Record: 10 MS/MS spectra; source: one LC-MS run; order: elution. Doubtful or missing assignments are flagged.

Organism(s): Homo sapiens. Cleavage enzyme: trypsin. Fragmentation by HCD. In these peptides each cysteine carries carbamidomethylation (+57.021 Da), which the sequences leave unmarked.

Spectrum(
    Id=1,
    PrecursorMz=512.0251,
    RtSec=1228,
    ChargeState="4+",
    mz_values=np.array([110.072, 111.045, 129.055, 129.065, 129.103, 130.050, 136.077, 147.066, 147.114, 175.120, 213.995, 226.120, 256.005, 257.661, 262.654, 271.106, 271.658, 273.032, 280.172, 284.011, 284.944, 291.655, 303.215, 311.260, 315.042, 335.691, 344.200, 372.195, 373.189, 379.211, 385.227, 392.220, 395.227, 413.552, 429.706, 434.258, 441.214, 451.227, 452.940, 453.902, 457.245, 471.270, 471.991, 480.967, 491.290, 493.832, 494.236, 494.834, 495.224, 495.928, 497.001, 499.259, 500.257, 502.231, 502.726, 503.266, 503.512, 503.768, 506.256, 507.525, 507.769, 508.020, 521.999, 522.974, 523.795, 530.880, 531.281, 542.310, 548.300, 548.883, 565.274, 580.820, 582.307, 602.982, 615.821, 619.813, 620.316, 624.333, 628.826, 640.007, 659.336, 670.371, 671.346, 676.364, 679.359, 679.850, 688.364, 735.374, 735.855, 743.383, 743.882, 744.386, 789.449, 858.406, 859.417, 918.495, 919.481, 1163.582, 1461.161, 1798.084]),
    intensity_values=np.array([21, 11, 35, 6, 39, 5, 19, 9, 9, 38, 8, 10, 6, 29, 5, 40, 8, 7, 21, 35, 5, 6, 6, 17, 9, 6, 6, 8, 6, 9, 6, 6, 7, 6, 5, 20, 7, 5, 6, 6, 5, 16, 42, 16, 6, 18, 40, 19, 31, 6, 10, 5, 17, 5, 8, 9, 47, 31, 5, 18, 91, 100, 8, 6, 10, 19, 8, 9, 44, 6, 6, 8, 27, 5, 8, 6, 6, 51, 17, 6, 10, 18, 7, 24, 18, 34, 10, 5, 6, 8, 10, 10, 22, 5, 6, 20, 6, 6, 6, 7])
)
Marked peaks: {"175.120": "y1", "303.215": "y2", "434.258": "y3", "548.300": "y4", "676.364": "y5", "789.449": "y6", "395.227": "y6^2", "918.495": "y7", "523.795": "y8^2", "580.820": "y9^2", "624.333": "y10^2", "688.364": "y11^2", "471.270": "b4", "542.310": "b5", "271.658": "b5^2", "670.371": "b6", "335.691": "b6^2", "500.257": "b9^2", "628.826": "b11^2", "457.245": "b12^3", "531.281": "y4-NH3", "659.336": "y5-NH3", "615.821": "y10-NH3^2", "679.359": "y11-H2O^2", "679.850": "y11-NH3^2", "743.383": "y12-H2O^2", "743.882": "y12-NH3^2", "262.654": "b5-H2O^2", "619.813": "b11-H2O^2", "620.316": "b11-NH3^2", "507.525": "p-H2O^4", "507.769": "p-NH3^4", "508.020": "p-NH3^4 M+1", "744.386": "y12-NH3^2 M+1"}
Top candidate: RKGEAQQSNKELQNMKR
Assignment confidence: confident, 99%

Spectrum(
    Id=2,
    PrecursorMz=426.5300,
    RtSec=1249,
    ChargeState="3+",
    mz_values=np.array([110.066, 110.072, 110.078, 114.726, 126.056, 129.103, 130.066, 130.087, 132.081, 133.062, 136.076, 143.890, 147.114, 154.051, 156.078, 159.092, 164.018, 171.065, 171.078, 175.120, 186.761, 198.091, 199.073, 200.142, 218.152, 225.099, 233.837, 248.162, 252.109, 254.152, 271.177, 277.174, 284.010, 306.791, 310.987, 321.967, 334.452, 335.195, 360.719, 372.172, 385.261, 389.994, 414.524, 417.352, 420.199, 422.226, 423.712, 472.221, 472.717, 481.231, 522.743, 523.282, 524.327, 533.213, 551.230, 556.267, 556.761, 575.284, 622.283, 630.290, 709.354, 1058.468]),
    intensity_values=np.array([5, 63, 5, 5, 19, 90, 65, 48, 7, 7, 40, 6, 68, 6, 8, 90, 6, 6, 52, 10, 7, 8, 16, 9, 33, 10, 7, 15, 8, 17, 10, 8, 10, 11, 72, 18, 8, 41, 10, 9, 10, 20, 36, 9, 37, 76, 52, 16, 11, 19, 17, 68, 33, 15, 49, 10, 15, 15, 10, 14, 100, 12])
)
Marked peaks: {"147.114": "y1", "248.162": "y2", "335.195": "y3", "422.226": "y4", "523.282": "y5", "709.354": "y6", "423.712": "y7^2", "481.231": "y8^2", "129.103": "y1-H2O", "130.087": "y1-NH3", "159.092": "y3-H2O^2", "472.221": "y8-H2O^2", "472.717": "y8-NH3^2", "522.743": "y9-H2O^2", "198.091": "b2-H2O", "199.073": "b2-NH3", "551.230": "b5-H2O", "110.072": "imm(H)"}
Top candidate: QSTN(+0.98)HWTSSTK
Assignment confidence: leaning, 75%
Other contenders: Q(+0.98)STNHWTSSTK (doubtful, 15%)

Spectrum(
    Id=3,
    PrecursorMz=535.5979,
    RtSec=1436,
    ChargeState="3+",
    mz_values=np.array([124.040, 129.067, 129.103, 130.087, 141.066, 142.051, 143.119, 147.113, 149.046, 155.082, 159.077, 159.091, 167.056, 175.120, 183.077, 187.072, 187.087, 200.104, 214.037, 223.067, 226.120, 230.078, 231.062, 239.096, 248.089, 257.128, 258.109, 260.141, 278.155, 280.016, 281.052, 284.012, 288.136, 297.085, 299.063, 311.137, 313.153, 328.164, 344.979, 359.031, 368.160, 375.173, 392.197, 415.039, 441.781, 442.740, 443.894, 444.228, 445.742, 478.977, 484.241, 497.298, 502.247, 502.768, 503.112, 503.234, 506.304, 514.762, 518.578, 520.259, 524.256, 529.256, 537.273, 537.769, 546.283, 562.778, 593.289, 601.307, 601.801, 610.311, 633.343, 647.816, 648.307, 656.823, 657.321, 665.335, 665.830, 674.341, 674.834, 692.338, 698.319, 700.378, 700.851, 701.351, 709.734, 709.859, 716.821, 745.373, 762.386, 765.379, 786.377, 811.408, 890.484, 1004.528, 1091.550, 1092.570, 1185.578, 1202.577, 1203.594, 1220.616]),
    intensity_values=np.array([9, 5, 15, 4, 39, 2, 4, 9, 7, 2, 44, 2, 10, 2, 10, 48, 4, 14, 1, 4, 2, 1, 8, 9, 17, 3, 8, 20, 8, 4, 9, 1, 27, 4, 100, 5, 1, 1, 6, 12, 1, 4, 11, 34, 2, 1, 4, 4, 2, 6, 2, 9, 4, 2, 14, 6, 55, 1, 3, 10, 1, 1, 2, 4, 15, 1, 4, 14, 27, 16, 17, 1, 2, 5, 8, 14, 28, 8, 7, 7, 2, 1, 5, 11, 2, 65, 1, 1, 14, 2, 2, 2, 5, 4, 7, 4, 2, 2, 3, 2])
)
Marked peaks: {"147.113": "y1", "278.155": "y2", "392.197": "y3", "520.259": "y4", "633.343": "y5", "762.386": "y6", "890.484": "y7", "445.742": "y7^2", "1004.528": "y8", "502.768": "y8^2", "1091.550": "y9", "546.283": "y9^2", "610.311": "y10^2", "674.341": "y11^2", "709.859": "y12^2", "187.072": "b2", "258.109": "b3", "129.103": "y1-H2O", "130.087": "y1-NH3", "375.173": "y3-NH3", "502.247": "y4-H2O", "503.234": "y4-NH3", "537.273": "y9-H2O^2", "537.769": "y9-NH3^2", "1202.577": "y10-NH3", "601.307": "y10-H2O^2", "601.801": "y10-NH3^2", "665.335": "y11-H2O^2", "665.830": "y11-NH3^2", "700.851": "y12-H2O^2", "701.351": "y12-NH3^2", "765.379": "y13-H2O^2", "368.160": "b4-H2O", "159.077": "a2", "200.104": "int(AQ)", "257.128": "int(QQ)", "328.164": "int(AQQ)"}
Top candidate: GEAQQSNKELQNMK
Assignment confidence: confident, 99%

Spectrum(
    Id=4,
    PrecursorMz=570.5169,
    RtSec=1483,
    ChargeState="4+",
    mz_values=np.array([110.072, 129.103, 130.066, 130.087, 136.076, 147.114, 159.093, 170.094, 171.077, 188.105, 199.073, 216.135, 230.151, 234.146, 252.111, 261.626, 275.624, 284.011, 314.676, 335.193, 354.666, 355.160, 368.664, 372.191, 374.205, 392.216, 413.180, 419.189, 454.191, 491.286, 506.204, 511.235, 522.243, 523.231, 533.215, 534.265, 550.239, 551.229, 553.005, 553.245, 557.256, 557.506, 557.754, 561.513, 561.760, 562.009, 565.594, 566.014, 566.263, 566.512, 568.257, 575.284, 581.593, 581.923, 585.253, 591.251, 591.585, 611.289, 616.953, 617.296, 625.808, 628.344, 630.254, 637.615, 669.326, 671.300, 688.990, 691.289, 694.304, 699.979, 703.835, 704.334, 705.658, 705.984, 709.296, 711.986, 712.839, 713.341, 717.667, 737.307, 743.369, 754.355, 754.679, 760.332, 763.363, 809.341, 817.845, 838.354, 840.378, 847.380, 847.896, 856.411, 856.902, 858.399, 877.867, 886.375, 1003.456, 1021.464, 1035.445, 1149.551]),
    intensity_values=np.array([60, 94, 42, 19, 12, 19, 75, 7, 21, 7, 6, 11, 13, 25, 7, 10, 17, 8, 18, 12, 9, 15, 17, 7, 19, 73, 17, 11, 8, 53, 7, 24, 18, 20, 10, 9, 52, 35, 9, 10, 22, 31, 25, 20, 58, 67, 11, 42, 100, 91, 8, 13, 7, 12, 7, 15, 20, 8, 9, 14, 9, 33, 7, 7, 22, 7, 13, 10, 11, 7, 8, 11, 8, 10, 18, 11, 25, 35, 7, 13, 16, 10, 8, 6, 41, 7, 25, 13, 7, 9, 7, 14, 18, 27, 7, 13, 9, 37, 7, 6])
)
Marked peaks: {"147.114": "y1", "234.146": "y2", "335.193": "y3", "392.216": "y4", "491.286": "y5", "628.344": "y6", "314.676": "y6^2", "743.369": "y7", "372.191": "y7^2", "858.399": "y8", "1021.464": "y9", "511.235": "y9^2", "1149.551": "y10", "575.284": "y10^2", "625.808": "y11^2", "669.326": "y12^2", "712.839": "y13^2", "763.363": "y14^2", "856.411": "y15^2", "616.953": "y16^3", "717.667": "y19^3", "129.103": "y1-H2O", "130.087": "y1-NH3", "216.135": "y2-H2O", "159.093": "y3-H2O^2", "374.205": "y4-H2O", "1003.456": "y9-H2O", "617.296": "y11-NH3^2", "703.835": "y13-H2O^2", "704.334": "y13-NH3^2", "754.355": "y14-H2O^2", "847.896": "y15-NH3^2", "199.073": "b2-NH3", "413.180": "b4-H2O", "550.239": "b5-H2O", "275.624": "b5-H2O^2", "737.307": "b6-NH3", "368.664": "b6-H2O^2", "838.354": "b7-NH3", "419.189": "b7-H2O^2", "760.332": "b13-NH3^2", "817.845": "b14-NH3^2", "886.375": "b15-NH3^2", "188.105": "a2", "566.014": "p-H2O^4", "566.263": "p-NH3^4", "230.151": "int(TK)", "252.111": "int(NH)", "110.072": "imm(H)", "136.076": "imm(Y)", "566.512": "p-NH3^4 M+1", "713.341": "y13^2 M+1"}
Top candidate: QSTNHWTSSTKYDN(+0.98)HVGTSK
Assignment confidence: confident, 99%

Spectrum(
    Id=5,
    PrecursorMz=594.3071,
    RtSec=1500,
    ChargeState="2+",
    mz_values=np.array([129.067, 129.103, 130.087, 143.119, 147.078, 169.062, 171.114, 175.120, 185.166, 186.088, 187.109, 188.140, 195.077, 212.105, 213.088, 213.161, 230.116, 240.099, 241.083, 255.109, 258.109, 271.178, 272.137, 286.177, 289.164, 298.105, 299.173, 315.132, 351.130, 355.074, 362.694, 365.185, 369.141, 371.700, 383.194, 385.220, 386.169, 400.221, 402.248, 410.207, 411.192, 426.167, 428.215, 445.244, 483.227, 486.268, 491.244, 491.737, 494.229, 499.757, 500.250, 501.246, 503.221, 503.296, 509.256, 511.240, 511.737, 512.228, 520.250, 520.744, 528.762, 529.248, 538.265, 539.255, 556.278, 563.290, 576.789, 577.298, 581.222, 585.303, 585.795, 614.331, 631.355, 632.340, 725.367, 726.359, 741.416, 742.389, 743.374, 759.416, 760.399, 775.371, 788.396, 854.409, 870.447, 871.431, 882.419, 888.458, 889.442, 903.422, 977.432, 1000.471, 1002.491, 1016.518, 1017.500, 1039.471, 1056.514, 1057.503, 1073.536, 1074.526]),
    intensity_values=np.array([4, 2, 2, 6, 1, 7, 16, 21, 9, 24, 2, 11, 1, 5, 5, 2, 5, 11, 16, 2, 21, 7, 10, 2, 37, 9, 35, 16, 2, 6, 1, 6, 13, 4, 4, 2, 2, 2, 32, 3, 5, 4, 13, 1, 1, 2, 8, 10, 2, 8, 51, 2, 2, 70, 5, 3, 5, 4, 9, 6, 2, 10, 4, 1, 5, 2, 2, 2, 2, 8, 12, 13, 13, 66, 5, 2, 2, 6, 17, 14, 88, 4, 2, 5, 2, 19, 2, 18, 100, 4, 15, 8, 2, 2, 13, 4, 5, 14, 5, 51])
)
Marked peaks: {"175.120": "y1", "289.164": "y2", "402.248": "y3", "503.296": "y4", "632.340": "y5", "760.399": "y6", "889.442": "y7", "1017.500": "y8", "509.256": "y8^2", "1074.526": "y9", "171.114": "b2", "299.173": "b3", "428.215": "b4", "556.278": "b5", "272.137": "y2-NH3", "385.220": "y3-NH3", "486.268": "y4-NH3", "614.331": "y5-H2O", "742.389": "y6-H2O", "743.374": "y6-NH3", "371.700": "y6-H2O^2", "871.431": "y7-H2O", "1000.471": "y8-NH3", "500.250": "y8-H2O^2", "1056.514": "y9-H2O", "1057.503": "y9-NH3", "528.762": "y9-H2O^2", "529.248": "y9-NH3^2", "410.207": "b4-H2O", "411.192": "b4-NH3", "538.265": "b5-H2O", "882.419": "b8-NH3", "143.119": "a2", "271.178": "a3", "400.221": "a4", "585.303": "p-H2O^2", "585.795": "p-NH3^2", "186.088": "int(GQ)", "230.116": "int(QE-CO)", "240.099": "int(QE-H2O)", "258.109": "int(QE)", "315.132": "int(GQE)", "386.169": "int(QEQ)"}
Top candidate: LGQEQQ(+0.98)TLNR
Assignment confidence: confident, 98%

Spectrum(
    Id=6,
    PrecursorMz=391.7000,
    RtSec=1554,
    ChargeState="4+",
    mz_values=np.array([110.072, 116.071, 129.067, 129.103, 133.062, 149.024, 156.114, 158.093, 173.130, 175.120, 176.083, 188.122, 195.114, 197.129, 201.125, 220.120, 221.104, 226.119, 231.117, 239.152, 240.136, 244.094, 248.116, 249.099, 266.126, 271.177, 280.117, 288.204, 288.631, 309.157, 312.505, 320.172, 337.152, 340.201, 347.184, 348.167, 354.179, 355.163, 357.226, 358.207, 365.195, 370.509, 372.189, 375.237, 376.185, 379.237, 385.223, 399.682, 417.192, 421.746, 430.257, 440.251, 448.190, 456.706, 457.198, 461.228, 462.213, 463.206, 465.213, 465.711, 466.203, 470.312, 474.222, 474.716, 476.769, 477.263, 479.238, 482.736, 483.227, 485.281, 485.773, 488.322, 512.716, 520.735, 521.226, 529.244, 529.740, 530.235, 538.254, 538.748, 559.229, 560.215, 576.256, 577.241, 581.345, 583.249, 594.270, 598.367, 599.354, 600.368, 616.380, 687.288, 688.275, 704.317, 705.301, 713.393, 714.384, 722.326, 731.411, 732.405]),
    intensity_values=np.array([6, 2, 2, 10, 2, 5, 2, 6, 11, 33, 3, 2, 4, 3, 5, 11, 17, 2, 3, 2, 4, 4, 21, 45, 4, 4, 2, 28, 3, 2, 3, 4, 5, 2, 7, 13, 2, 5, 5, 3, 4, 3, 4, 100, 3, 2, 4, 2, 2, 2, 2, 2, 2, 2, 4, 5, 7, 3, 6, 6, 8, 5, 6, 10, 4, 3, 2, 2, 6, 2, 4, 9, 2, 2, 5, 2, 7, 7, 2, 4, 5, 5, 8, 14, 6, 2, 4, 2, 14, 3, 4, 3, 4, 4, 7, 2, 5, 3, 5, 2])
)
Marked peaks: {"175.120": "y1", "288.204": "y2", "375.237": "y3", "188.122": "y3^2", "488.322": "y4", "616.380": "y5", "731.411": "y6", "430.257": "y7^2", "249.099": "b2", "348.167": "b3", "462.213": "b4", "577.241": "b5", "705.301": "b6", "474.716": "b8^2", "538.748": "b9^2", "158.093": "y1-NH3", "271.177": "y2-NH3", "357.226": "y3-H2O", "358.207": "y3-NH3", "470.312": "y4-H2O", "598.367": "y5-H2O", "599.354": "y5-NH3", "713.393": "y6-H2O", "714.384": "y6-NH3", "421.746": "y7-NH3^2", "485.281": "y8-H2O^2", "485.773": "y8-NH3^2", "559.229": "b5-H2O", "560.215": "b5-NH3", "280.117": "b5-H2O^2", "687.288": "b6-H2O", "688.275": "b6-NH3", "465.711": "b8-H2O^2", "466.203": "b8-NH3^2", "529.740": "b9-H2O^2", "530.235": "b9-NH3^2", "221.104": "a2", "320.172": "a3", "173.130": "int(LS-CO)", "201.125": "int(LS)", "244.094": "int(DQ)", "372.189": "int(DQK)", "110.072": "imm(H)"}
Top candidate: (-17.03)-QHVNDQKDQLSLR
Assignment confidence: fairly confident, 90%

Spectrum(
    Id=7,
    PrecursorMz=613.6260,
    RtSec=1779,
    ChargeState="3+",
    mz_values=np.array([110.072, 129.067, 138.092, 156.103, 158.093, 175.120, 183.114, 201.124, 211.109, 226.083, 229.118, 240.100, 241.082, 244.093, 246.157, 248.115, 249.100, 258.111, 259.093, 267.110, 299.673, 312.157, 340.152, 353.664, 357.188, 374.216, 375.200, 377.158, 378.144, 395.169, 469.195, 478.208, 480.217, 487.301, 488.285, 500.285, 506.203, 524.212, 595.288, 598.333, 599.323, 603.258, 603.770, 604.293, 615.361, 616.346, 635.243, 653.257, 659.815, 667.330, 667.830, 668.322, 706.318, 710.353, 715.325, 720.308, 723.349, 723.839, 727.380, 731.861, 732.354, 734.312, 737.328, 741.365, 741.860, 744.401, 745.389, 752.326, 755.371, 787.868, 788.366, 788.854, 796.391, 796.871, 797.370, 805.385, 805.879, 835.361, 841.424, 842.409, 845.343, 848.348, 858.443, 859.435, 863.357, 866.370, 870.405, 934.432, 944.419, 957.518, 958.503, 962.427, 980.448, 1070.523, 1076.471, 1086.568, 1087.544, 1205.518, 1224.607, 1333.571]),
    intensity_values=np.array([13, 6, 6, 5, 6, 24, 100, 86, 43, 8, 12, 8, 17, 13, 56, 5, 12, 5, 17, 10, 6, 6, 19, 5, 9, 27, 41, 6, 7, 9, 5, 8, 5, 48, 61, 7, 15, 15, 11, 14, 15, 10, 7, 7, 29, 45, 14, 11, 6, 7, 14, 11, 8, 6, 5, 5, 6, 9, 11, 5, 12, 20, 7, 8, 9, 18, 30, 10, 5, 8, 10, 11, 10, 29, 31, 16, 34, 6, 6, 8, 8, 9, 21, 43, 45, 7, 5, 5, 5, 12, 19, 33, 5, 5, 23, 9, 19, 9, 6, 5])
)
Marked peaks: {"175.120": "y1", "246.157": "y2", "375.200": "y3", "488.285": "y4", "616.346": "y5", "745.389": "y6", "859.435": "y7", "958.503": "y8", "1087.544": "y9", "1224.607": "y10", "741.365": "y12^2", "805.879": "y13^2", "229.118": "b2", "752.326": "b6", "980.448": "b8", "797.370": "b13^2", "158.093": "y1-NH3", "357.188": "y3-H2O", "599.323": "y5-NH3", "727.380": "y6-H2O", "841.424": "y7-H2O", "842.409": "y7-NH3", "1070.523": "y9-NH3", "604.293": "y10-NH3^2", "667.830": "y11-H2O^2", "668.322": "y11-NH3^2", "732.354": "y12-H2O^2", "796.871": "y13-H2O^2", "211.109": "b2-H2O", "340.152": "b3-H2O", "469.195": "b4-H2O", "734.312": "b6-H2O", "863.357": "b7-H2O", "962.427": "b8-H2O", "1076.471": "b9-H2O", "1205.518": "b10-H2O", "603.258": "b10-H2O^2", "1333.571": "b11-H2O", "723.839": "b12-H2O^2", "788.854": "b13-NH3^2", "201.124": "a2", "226.083": "int(NE-H2O)", "240.100": "int(EQ-H2O)", "241.082": "int(EE-H2O)", "244.093": "int(NE)", "249.100": "int(HE-H2O)", "258.111": "int(EQ)", "259.093": "int(EE)", "267.110": "int(HE)", "377.158": "int(EQH-H2O)", "395.169": "int(EQH)", "524.212": "int(EEQH)", "110.072": "imm(H)", "741.860": "y12^2 M+1"}
Top candidate: EVEEQHEVNEQLQ(+0.98)AR
Assignment confidence: fairly confident, 90%
Other contenders: EVEEQHEVNEQ(+0.98)LQAR (doubtful, 10%)

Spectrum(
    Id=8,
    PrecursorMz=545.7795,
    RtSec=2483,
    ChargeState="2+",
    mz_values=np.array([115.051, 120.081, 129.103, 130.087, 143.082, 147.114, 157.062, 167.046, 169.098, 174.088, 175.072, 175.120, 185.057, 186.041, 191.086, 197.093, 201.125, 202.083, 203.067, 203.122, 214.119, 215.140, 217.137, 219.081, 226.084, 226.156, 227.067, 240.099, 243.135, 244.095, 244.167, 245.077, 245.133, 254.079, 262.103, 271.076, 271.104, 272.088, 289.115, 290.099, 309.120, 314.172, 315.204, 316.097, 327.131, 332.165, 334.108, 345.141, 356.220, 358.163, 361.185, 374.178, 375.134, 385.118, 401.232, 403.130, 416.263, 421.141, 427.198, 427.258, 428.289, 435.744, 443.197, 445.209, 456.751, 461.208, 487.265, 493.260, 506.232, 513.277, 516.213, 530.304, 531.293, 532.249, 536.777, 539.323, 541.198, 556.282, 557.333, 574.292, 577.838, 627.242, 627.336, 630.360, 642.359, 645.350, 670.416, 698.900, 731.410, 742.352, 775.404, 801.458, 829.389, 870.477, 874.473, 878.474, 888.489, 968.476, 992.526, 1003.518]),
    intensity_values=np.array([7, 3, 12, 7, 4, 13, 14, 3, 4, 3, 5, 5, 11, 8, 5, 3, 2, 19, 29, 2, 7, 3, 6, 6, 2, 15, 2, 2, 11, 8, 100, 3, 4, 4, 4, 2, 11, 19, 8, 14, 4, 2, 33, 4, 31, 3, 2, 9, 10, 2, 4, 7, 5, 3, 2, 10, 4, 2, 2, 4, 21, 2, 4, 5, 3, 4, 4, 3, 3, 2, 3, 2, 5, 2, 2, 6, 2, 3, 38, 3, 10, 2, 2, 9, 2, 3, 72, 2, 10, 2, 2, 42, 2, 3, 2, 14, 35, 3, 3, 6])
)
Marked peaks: {"147.114": "y1", "244.167": "y2", "315.204": "y3", "428.289": "y4", "557.333": "y5", "670.416": "y6", "801.458": "y7", "401.232": "y7^2", "888.489": "y8", "1003.518": "y9", "203.067": "b2", "290.099": "b3", "421.141": "b4", "129.103": "y1-H2O", "130.087": "y1-NH3", "226.156": "y2-H2O", "539.323": "y5-H2O", "870.477": "y8-H2O", "435.744": "y8-H2O^2", "493.260": "y9-H2O^2", "185.057": "b2-H2O", "186.041": "b2-NH3", "272.088": "b3-H2O", "403.130": "b4-H2O", "516.213": "b5-H2O", "175.072": "a2", "262.103": "a3", "536.777": "p-H2O^2", "169.098": "int(AP)", "191.086": "int(SM-CO)", "215.140": "int(LE-CO)", "217.137": "int(ML-CO)", "219.081": "int(SM)", "243.135": "int(LE)", "245.133": "int(ML)", "314.172": "int(ELA)", "316.097": "int(N(+0.98)SM-H2O)", "332.165": "int(SML)", "334.108": "int(N(+0.98)SM)", "356.220": "int(LEL)", "374.178": "int(MLE)", "427.258": "int(LELA)", "461.208": "int(SMLE)"}
Top candidate: SN(+0.98)SMLELAPK
Assignment confidence: confident, 99%

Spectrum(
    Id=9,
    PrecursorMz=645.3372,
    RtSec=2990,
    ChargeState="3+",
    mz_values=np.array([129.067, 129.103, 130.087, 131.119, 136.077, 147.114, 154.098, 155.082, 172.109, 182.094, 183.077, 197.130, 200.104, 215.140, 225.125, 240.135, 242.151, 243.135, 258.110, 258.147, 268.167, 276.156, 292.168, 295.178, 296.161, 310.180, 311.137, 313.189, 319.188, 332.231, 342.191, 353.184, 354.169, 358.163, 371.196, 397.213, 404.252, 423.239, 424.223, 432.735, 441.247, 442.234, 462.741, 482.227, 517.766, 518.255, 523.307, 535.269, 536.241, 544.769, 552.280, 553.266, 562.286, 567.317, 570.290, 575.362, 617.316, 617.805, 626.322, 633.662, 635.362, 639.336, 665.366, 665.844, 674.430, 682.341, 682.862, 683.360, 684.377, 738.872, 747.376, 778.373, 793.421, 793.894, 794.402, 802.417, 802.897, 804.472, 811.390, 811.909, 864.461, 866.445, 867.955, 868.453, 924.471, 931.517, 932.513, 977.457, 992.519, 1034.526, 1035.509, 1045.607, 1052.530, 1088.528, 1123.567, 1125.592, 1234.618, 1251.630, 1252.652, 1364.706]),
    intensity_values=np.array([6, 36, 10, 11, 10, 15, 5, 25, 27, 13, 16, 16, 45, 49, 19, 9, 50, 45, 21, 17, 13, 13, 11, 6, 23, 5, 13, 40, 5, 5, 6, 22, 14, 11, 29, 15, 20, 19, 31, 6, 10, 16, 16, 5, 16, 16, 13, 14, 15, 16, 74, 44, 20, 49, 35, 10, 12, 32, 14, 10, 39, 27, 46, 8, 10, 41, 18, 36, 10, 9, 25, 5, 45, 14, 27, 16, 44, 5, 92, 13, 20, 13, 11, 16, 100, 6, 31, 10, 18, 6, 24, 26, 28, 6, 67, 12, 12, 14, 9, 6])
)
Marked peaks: {"147.114": "y1", "276.156": "y2", "404.252": "y3", "567.317": "y4", "682.341": "y5", "811.390": "y6", "924.471": "y7", "462.741": "y7^2", "1052.530": "y8", "1123.567": "y9", "562.286": "y9^2", "1251.630": "y10", "626.322": "y10^2", "1364.706": "y11", "682.862": "y11^2", "747.376": "y12^2", "867.955": "y14^2", "200.104": "b2", "313.189": "b3", "441.247": "b4", "570.290": "b5", "1252.652": "b11", "129.103": "y1-H2O", "130.087": "y1-NH3", "258.147": "y2-H2O", "1034.526": "y8-H2O", "1035.509": "y8-NH3", "517.766": "y8-H2O^2", "518.255": "y8-NH3^2", "1234.618": "y10-NH3", "617.316": "y10-H2O^2", "617.805": "y10-NH3^2", "738.872": "y12-NH3^2", "802.417": "y13-H2O^2", "802.897": "y13-NH3^2", "182.094": "b2-H2O", "183.077": "b2-NH3", "295.178": "b3-H2O", "296.161": "b3-NH3", "423.239": "b4-H2O", "424.223": "b4-NH3", "552.280": "b5-H2O", "553.266": "b5-NH3", "665.366": "b6-H2O", "793.421": "b7-H2O", "794.402": "b7-NH3", "864.461": "b8-H2O", "992.519": "b9-H2O", "172.109": "a2", "639.336": "p-H2O^3", "215.140": "int(Q(+0.98)L-CO)", "242.151": "int(LQ)", "243.135": "int(Q(+0.98)L)", "258.110": "int(QQ(+0.98))", "292.168": "int(YK)", "358.163": "int(LED)", "371.196": "int(LQQ(+0.98))", "442.234": "int(ALQQ(+0.98))", "536.241": "int(EDYK)", "136.077": "imm(Y)", "868.453": "y14^2 M+1"}
Top candidate: QALQQ(+0.98)LQAQLEDYKEK
Assignment confidence: fairly confident, 95%

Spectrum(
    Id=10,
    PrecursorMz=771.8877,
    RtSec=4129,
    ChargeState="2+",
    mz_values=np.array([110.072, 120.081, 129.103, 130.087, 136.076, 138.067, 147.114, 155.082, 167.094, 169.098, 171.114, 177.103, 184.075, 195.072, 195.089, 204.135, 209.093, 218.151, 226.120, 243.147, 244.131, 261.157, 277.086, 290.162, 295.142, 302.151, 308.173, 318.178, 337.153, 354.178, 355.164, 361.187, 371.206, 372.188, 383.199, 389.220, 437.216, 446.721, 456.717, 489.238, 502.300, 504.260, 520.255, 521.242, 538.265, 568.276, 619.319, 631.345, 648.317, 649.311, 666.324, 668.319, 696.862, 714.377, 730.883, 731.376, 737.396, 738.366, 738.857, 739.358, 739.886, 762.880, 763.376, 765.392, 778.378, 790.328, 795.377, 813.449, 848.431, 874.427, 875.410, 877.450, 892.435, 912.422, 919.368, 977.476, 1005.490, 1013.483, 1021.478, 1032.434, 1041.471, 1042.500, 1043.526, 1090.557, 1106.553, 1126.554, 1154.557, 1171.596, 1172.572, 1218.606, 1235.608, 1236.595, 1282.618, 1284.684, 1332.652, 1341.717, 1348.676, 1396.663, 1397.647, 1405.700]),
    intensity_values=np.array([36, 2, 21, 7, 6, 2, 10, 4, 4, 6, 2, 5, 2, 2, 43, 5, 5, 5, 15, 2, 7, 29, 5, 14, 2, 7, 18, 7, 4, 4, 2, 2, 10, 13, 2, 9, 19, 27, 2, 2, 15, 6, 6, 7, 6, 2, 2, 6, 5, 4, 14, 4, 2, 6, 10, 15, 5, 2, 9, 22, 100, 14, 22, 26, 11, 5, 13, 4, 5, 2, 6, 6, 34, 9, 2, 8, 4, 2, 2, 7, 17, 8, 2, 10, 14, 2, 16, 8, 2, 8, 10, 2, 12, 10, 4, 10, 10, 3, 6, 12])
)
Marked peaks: {"147.114": "y1", "261.157": "y2", "389.220": "y3", "502.300": "y4", "631.345": "y5", "778.378": "y6", "877.450": "y7", "1106.553": "y9", "1235.608": "y10", "1348.676": "y11", "1405.700": "y12", "195.089": "b2", "308.173": "b3", "437.216": "b4", "538.265": "b5", "666.324": "b6", "765.392": "b7", "383.199": "b7^2", "912.422": "b8", "456.717": "b8^2", "1041.471": "b9", "521.242": "b9^2", "1154.557": "b10", "1282.618": "b11", "1396.663": "b12", "129.103": "y1-H2O", "130.087": "y1-NH3", "243.147": "y2-H2O", "244.131": "y2-NH3", "371.206": "y3-H2O", "372.188": "y3-NH3", "714.377": "y6-CH4SO", "813.449": "y7-CH4SO", "1171.596": "y10-CH4SO", "1284.684": "y11-CH4SO", "290.162": "b3-H2O", "520.255": "b5-H2O", "648.317": "b6-H2O", "848.431": "b8-CH4SO", "977.476": "b9-CH4SO", "1090.557": "b10-CH4SO", "1332.652": "b12-CH4SO", "167.094": "a2", "737.396": "a7", "1013.483": "a9", "1126.554": "a10", "739.886": "p-CH4SO^2", "762.880": "p-H2O^2", "763.376": "p-NH3^2", "171.114": "int(GL)", "277.086": "int(M(+15.99)E)", "489.238": "int(VM(+15.99)EL)", "110.072": "imm(H)"}
Top candidate: HGLETQVM(+15.99)ELQNK
Assignment confidence: confident, 99%